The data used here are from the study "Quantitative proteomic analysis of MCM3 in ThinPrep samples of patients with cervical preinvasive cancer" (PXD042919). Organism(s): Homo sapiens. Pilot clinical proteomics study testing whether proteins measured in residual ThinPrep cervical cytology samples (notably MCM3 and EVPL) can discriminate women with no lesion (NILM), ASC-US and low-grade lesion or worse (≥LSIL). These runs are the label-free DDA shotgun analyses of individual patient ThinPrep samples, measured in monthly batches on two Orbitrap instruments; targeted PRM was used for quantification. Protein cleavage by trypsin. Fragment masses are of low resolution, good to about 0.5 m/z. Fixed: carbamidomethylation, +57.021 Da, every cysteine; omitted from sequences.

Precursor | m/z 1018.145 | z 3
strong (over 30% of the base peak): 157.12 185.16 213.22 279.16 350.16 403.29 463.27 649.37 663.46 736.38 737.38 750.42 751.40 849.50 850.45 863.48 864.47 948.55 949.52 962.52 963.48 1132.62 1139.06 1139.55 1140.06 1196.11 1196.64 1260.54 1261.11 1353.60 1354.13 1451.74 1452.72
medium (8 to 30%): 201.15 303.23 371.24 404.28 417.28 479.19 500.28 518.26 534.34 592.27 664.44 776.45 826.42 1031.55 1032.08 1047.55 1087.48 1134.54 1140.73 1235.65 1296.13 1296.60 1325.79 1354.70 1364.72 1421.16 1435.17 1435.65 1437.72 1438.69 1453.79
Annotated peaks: none
Sequences that fit: not identified